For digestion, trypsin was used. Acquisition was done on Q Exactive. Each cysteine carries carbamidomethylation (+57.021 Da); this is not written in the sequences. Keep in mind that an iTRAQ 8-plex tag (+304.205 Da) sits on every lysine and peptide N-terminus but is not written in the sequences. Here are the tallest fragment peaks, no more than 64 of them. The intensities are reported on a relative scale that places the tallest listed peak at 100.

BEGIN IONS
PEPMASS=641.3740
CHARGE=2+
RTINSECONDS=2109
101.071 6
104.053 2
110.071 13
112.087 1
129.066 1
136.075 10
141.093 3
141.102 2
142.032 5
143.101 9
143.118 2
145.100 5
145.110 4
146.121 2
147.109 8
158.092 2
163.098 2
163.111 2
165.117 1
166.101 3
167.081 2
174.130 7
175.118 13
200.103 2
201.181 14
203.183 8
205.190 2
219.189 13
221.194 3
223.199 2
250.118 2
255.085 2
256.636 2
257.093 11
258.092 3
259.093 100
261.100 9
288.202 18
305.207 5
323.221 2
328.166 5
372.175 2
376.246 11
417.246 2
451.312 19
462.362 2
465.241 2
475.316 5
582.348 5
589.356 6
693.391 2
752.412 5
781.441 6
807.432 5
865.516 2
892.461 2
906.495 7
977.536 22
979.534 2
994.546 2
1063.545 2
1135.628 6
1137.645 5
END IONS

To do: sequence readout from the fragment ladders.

The precursor ion at m/z 641.3740 carries charge 2+, so its neutral mass is 1280.733 Da.

Reading the y ions from the C-terminus, with water plus a proton (19.018) as the start:
y1 175.118: +156.100 = R
y2 288.202: +113.084 = L/I
y3 417.246: +129.044 = E
y5 693.391: +276.145 = a gap consistent with L/I + Y
y6 807.432: +114.041 = N
y7 906.495: +99.063 = V
Delta mass, final y ion to intact peptide (MH+): 375.25 = A with the terminal +304.21

Start at 1.007 (a proton) and follow the b series from the N-terminus:
b1 376.246: +375.239 = A with the terminal +304.21
b2 475.316: +99.070 = V
b3 589.356: +114.040 = N
b4 752.412: +163.056 = Y
b5 865.516: +113.104 = L/I
b6 994.546: +129.030 = E
Taking water and the last b ion from MH+ leaves 269.18 = a gap consistent with L/I + R

For the matched peptide, AVNYLELR, the calculated mass is 1280.740 Da. The masses do not tell L from I, so that choice is not read from the ladders.

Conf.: high, 99%
Peak assignments: 112.087 [imm(R-NH3)], 136.075 [imm(Y)], 158.092 [y1-NH3], 175.118 [y1], 288.202 [y2], 376.246 [b1], 417.246 [y3], 475.316 [b2], 589.356 [b3], 693.391 [y5], 752.412 [b4], 807.432 [y6], 865.516 [b5], 906.495 [y7], 977.536 [b6-NH3], 994.546 [b6]